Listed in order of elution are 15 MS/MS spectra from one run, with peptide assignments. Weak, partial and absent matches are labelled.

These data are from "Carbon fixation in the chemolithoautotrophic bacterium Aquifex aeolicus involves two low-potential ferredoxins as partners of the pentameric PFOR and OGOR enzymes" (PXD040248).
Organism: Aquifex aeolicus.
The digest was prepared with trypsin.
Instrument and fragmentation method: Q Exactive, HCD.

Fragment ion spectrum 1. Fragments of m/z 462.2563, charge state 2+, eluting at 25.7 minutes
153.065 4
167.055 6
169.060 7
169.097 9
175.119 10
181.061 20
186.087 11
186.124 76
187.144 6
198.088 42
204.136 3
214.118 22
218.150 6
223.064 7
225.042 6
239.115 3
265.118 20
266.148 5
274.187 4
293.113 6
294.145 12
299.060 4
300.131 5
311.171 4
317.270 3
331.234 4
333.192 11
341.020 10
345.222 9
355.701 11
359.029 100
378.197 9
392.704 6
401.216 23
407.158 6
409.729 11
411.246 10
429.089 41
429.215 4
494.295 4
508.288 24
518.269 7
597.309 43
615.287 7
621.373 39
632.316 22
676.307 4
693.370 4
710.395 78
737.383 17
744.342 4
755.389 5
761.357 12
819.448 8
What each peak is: 175.12 is y_1 +R | 274.19 is y_2 +V | 411.25 is y_3 +H | 597.31 is y_5 +GE | 710.40 is y_6 +L | 355.70 is y_6++ | 214.12 is b_2 +NV | 693.37 is y_6-NH3 | 632.32 is b_6-H2O | 186.12 is a_2
Best hit: NVLGEHVR - confident

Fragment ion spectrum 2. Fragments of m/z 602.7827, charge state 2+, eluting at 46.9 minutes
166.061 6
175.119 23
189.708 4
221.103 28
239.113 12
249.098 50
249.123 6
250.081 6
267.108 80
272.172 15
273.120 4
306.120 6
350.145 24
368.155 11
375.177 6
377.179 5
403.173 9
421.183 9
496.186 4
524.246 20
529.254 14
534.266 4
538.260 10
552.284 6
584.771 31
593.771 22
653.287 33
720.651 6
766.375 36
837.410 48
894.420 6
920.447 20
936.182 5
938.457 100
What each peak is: 175.12 is y_1 +R | 377.18 is y_3 +SD | 524.25 is y_4 +F | 653.29 is y_5 +E | 766.38 is y_6 +L | 837.41 is y_7 +A | 938.46 is y_8 +T | 538.26 is y_9++ +H | 267.11 is b_2 +EH | 368.16 is b_3 +T | 552.28 is b_5 +AL | 273.12 is y_2-NH3 | 375.18 is y_6-NH3++ | 920.45 is y_8-H2O | 529.25 is y_9-H2O++ | 249.10 is b_2-H2O | 350.15 is b_3-H2O | 421.18 is b_4-H2O | 534.27 is b_5-H2O | 239.11 is a_2 | 593.77 is precursor-H2O++
Best hit: EHTALEFSDR - confident

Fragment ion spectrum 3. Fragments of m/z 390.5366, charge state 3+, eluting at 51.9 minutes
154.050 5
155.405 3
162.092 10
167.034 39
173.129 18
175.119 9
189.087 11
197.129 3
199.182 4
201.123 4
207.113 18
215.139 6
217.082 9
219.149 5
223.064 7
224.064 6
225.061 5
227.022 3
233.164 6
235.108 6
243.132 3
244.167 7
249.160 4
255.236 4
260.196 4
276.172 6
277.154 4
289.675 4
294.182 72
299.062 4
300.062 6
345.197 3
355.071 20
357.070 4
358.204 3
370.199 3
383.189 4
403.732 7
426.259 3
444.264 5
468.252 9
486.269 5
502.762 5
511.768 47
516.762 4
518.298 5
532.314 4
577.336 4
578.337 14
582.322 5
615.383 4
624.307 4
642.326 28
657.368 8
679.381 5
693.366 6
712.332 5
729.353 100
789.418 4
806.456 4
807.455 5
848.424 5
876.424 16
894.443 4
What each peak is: 294.18 is y_2 +FK | 693.37 is y_5 +RQD | 806.46 is y_6 +I | 403.73 is y_6++ | 468.25 is y_7++ +E | 511.77 is y_8++ +S | 235.11 is b_2 +FS | 876.42 is b_7 | 276.17 is y_2-H2O | 277.15 is y_2-NH3 | 789.42 is y_6-NH3 | 502.76 is y_8-H2O++ | 207.11 is a_2 | 848.42 is a_7 | 486.27 is internal SEIR
Best hit: FSEIRQDFK - confident

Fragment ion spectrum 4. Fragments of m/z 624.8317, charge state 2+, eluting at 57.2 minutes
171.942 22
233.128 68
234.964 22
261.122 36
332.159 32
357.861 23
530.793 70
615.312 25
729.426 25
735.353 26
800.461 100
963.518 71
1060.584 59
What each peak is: 729.43 is y_7 | 800.46 is y_8 +A | 963.52 is y_9 +Y | 1060.58 is y_10 +P | 530.79 is y_10++ | 233.13 is internal PY-CO | 261.12 is internal PY | 332.16 is internal PYA
Best hit: STPYAAQLAAQK - fairly confident

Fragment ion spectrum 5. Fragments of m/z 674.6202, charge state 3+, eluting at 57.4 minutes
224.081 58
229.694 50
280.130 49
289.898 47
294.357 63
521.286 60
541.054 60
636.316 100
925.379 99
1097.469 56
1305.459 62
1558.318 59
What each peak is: 521.29 is y_4 | 636.32 is y_5 +D | 925.38 is y_7 +C[Carbamidomethyl]E | 1097.47 is b_9
Best hit: YREISSC[Carbamidomethyl]SNC[Carbamidomethyl]EDFQAR - tentative

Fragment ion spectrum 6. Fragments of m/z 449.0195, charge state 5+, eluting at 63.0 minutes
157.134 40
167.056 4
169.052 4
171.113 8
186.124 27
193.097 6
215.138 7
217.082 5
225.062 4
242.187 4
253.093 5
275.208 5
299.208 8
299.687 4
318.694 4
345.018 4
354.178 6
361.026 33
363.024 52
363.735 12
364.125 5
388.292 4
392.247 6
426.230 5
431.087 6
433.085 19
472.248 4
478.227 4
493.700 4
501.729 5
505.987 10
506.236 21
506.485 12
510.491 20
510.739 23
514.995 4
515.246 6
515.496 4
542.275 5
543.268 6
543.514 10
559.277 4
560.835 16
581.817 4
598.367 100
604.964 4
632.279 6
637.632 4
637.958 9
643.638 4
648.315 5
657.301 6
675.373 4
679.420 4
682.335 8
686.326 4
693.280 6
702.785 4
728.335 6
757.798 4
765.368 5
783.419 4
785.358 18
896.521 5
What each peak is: 275.21 is y_2 +KK | 388.29 is y_3 +L | 896.52 is y_7 | 581.82 is y_9++ +HE | 426.23 is y_10+++ +N | 559.28 is y_13+++ +FDH | 604.96 is y_14+++ +H | 686.33 is y_16+++ +ED | 318.69 is y_5-H2O++ | 157.13 is a_2
Best hit: AIEDHFDHNHELEEHLKK - fairly confident

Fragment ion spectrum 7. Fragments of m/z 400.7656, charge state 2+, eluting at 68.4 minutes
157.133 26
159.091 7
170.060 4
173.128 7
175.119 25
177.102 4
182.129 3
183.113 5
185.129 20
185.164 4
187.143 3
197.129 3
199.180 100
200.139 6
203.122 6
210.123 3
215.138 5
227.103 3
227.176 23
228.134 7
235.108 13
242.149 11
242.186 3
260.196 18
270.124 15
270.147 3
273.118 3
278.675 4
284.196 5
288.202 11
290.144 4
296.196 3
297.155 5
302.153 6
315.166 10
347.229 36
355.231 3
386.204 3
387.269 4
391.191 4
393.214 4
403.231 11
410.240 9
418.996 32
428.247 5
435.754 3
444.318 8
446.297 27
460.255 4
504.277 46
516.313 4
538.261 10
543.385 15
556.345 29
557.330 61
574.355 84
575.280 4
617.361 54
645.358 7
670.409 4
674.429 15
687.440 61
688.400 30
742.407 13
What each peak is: 260.20 is y_2 +LK | 347.23 is y_3 +S | 446.30 is y_4 +V | 574.36 is y_5 +Q | 687.44 is y_6 +L | 227.18 is b_2 +LL | 355.23 is b_3 +Q | 242.19 is y_2-H2O | 215.14 is y_4-NH3++ | 556.35 is y_5-H2O | 557.33 is y_5-NH3 | 278.68 is y_5-H2O++ | 670.41 is y_6-NH3 | 199.18 is a_2 | 200.14 is internal QV-CO | 228.13 is internal QV | 242.15 is internal LQ | 297.16 is internal QVS-H2O | 315.17 is internal QVS | 428.25 is internal LQVS
Best hit: LLQVSLK - confident

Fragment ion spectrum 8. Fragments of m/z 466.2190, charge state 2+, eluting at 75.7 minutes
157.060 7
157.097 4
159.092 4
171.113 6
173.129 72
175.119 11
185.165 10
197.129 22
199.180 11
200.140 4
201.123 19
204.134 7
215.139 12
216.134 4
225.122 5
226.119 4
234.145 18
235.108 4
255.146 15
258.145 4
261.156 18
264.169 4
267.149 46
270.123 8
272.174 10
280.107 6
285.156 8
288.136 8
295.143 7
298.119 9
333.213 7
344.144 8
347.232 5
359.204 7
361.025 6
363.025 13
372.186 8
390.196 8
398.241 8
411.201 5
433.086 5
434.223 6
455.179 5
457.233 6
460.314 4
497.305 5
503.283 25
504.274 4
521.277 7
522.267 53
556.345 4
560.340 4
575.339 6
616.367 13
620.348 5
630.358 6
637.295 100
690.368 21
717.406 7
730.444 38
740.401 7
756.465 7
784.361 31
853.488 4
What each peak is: 175.12 is y_1 +R | 272.17 is y_2 +P | 359.20 is y_3 +S | 522.27 is y_4 +Y | 637.30 is y_5 +D | 784.36 is y_6 +F | 295.14 is b_2 +FF | 255.15 is y_2-NH3 | 267.15 is a_2
Best hit: FFDYSPR - confident

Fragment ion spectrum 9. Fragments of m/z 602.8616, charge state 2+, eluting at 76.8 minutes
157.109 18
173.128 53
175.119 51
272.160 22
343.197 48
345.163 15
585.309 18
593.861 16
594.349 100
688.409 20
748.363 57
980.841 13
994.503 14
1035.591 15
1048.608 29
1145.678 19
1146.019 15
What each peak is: 175.12 is y_1 +R | 1048.61 is y_9 | 688.41 is b_6 | 157.11 is y_1-H2O | 593.86 is precursor-H2O++ | 594.35 is precursor-NH3++ | 343.20 is internal LQT
Best hit: RAFTLVLQTR - fairly confident

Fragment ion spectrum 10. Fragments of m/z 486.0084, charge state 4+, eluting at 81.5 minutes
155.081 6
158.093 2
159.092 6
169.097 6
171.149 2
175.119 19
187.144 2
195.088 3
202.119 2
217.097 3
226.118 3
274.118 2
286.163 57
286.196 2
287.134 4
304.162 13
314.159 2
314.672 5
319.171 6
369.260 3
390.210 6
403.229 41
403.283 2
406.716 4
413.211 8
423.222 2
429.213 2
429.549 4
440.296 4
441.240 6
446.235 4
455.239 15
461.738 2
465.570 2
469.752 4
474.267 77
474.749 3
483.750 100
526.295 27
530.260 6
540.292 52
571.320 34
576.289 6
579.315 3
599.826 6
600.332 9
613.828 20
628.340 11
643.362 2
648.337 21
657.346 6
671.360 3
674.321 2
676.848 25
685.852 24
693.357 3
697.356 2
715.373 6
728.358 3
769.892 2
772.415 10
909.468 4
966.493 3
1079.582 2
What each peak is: 175.12 is y_1 +R | 304.16 is y_2 +E | 403.23 is y_3 +V | 202.12 is y_3++ | 474.27 is y_4 +A | 571.32 is y_5 +P | 286.16 is y_5++ | 628.34 is y_6 +G | 314.67 is y_6++ | 715.37 is y_7 +S | 369.26 is b_3 +RVI | 440.30 is b_4 +A | 600.33 is b_5 +C[Carbamidomethyl] | 671.36 is b_6 +A | 772.42 is b_7 +T | 909.47 is b_8 +H | 455.24 is b_8++ | 966.49 is b_9 +G | 483.75 is b_9++ | 1079.58 is b_10 +I | 540.29 is b_10++ | 613.83 is b_11++ +F | 657.35 is b_12++ +S | 685.85 is b_13++ +G | 769.89 is b_15++ +PA | 158.09 is y_1-NH3 | 287.13 is y_2-NH3 | 697.36 is y_7-H2O | 446.24 is b_8-H2O++ | 474.75 is b_9-H2O++ | 648.34 is b_12-H2O++ | 676.85 is b_13-H2O++ | 155.08 is internal GP | 169.10 is internal PA | 195.09 is internal HG | 226.12 is internal GPA
Best hit: RVIAC[Carbamidomethyl]ATHGIFSGPAVER - confident

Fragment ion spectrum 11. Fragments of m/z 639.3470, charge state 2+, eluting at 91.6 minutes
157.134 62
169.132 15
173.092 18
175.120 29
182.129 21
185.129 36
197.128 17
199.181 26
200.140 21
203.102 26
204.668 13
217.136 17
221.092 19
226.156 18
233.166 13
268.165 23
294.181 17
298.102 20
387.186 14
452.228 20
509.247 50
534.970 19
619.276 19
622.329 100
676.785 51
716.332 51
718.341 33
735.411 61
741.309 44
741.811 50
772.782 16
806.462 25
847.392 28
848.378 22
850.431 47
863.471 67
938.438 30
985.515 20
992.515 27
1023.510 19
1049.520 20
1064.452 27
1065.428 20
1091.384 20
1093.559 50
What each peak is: 175.12 is y_1 +R | 452.23 is y_3 +NY | 509.25 is y_4 +G | 622.33 is y_5 +L | 735.41 is y_6 +I | 806.46 is y_7 +A | 863.47 is y_8 +G | 992.52 is y_9 +E | 1093.56 is y_10 +T | 185.13 is b_2 +AI | 268.17 is b_3-H2O | 157.13 is a_2
Best hit: AITEGAILGNYR - confident

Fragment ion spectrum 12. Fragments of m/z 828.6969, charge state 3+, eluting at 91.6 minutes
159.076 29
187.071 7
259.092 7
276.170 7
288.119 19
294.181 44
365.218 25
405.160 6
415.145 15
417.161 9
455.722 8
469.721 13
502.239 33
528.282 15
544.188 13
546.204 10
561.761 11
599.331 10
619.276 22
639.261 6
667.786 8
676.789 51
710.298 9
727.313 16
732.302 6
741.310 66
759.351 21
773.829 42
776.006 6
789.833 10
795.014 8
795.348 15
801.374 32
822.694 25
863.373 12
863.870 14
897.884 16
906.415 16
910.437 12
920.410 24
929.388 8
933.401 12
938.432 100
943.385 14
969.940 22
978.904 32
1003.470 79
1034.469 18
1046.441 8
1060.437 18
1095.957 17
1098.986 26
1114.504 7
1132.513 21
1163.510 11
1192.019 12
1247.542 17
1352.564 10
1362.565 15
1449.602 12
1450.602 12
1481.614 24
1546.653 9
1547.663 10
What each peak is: 294.18 is y_2 +FK | 365.22 is y_3 +A | 528.28 is y_4 +Y | 759.35 is y_6 +C[Carbamidomethyl]A | 906.42 is y_7 +F | 1003.47 is y_8 +P | 502.24 is y_8++ | 1132.51 is y_9 +E | 1247.54 is y_10 +D | 1362.57 is y_11 +D | 1449.60 is y_12 +S | 1546.65 is y_13 +P | 773.83 is y_13++ | 920.41 is y_15++ +RH | 969.94 is y_16++ +V | 1034.47 is y_17++ +E | 1098.99 is y_18++ +E | 1163.51 is y_19++ +E | 776.01 is y_19+++ | 1192.02 is y_20++ +G | 795.01 is y_20+++ | 159.08 is b_2 +TG | 288.12 is b_3 +E | 417.16 is b_4 +E | 546.20 is b_5 +E | 801.37 is b_7 +VR | 938.43 is b_8 +H | 469.72 is b_8++ | 561.76 is b_10++ +PS | 619.28 is b_11++ +D | 1352.56 is b_12 +D | 676.79 is b_12++ | 1481.61 is b_13 +E | 741.31 is b_13++ | 789.83 is b_14++ +P | 863.37 is b_15++ +F | 943.39 is b_16++ +C[Carbamidomethyl] | 978.90 is b_17++ +A | 1060.44 is b_18++ +Y | 1095.96 is b_19++ +A | 276.17 is y_2-H2O | 1114.50 is y_9-H2O | 667.79 is b_12-H2O++ | 732.30 is b_13-H2O++ | 910.44 is a_8 | 822.69 is precursor-H2O+++ | 187.07 is internal GE | 259.09 is internal EE | 405.16 is internal PFC[Carbamidomethyl] | 415.15 is internal PSDD | 544.19 is internal PSDDE | 639.26 is internal PFC[Carbamidomethyl]AY | 710.30 is internal PFC[Carbamidomethyl]AYA | 795.35 is y_20+++ M+1 | 863.87 is b_15++ M+1 | 1450.60 is y_12 M+1 | 1547.66 is y_13 M+1
Best hit: TGEEEVRHPSDDEPFC[Carbamidomethyl]AYAFK - confident

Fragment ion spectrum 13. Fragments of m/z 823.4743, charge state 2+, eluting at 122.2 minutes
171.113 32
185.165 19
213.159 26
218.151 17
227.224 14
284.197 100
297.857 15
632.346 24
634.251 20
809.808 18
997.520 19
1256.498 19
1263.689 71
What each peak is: 218.15 is y_2 +AK | 1263.69 is y_11 | 632.35 is y_11++ | 171.11 is b_2 +AV | 284.20 is b_3 +I | 185.17 is internal VI-CO | 213.16 is internal VI
Best hit: AVIVPEHNIVGWLAK - fairly confident

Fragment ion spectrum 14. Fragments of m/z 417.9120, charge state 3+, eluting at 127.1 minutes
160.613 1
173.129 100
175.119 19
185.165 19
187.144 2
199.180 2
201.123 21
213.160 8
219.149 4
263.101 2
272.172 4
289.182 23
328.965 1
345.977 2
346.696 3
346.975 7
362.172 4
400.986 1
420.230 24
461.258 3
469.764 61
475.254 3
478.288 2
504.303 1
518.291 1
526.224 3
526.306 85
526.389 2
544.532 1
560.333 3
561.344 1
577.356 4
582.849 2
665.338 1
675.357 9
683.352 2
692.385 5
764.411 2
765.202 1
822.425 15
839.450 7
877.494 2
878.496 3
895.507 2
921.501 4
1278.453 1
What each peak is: 175.12 is y_1 +R | 478.29 is y_3 +FR | 577.36 is y_4 +V | 289.18 is y_4++ | 692.39 is y_5 +D | 346.70 is y_5++ | 839.45 is y_6 +F | 420.23 is y_6++ | 469.76 is y_7++ +V | 526.31 is y_8++ +I | 582.85 is y_9++ +L | 201.12 is b_2 +SL | 921.50 is b_8 | 461.26 is y_3-NH3 | 675.36 is y_5-NH3 | 822.43 is y_6-NH3 | 173.13 is a_2 | 185.17 is internal IV-CO | 213.16 is internal IV | 263.10 is internal FD | 362.17 is internal VFD | 475.25 is internal IVFD
Best hit: SLIVFDVFRR - confident

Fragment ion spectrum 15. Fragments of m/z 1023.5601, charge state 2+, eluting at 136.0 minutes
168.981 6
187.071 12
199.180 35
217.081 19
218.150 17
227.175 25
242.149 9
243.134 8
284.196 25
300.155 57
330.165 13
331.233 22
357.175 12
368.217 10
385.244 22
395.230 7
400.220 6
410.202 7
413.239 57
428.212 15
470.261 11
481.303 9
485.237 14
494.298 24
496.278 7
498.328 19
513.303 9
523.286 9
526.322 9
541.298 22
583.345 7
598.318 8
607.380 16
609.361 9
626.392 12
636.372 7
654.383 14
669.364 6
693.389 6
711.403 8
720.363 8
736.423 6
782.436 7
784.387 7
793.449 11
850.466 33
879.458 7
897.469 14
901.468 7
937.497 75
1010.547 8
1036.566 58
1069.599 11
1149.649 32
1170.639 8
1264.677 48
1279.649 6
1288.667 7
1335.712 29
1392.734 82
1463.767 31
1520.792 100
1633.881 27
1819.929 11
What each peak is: 218.15 is y_2 +AK | 331.23 is y_3 +L | 494.30 is y_4 +Y | 607.38 is y_5 +L | 736.42 is y_6 +E | 793.45 is y_7 +G | 850.47 is y_8 +G | 937.50 is y_9 +S | 1036.57 is y_10 +V | 1149.65 is y_11 +I | 1264.68 is y_12 +D | 1335.71 is y_13 +A | 1392.73 is y_14 +G | 1463.77 is y_15 +A | 1520.79 is y_16 +G | 1633.88 is y_17 +L | 1819.93 is y_19 +GE | 227.18 is b_2 +LL | 284.20 is b_3 +G | 413.24 is b_4 +E | 526.32 is b_5 +L | 583.35 is b_6 +G | 654.38 is b_7 +A | 711.40 is b_8 +G | 782.44 is b_9 +A | 897.47 is b_10 +D | 1010.55 is b_11 +I | 901.47 is y_19-H2O++ | 395.23 is b_4-H2O | 636.37 is b_7-H2O | 693.39 is b_8-H2O | 879.46 is b_10-H2O | 199.18 is a_2 | 385.24 is a_4 | 498.33 is a_5 | 187.07 is internal GE | 242.15 is internal LGA | 243.13 is internal EL | 300.16 is internal LGE | 357.18 is internal GELG
Best hit: LLGELGAGADIVSGGELYLAK - confident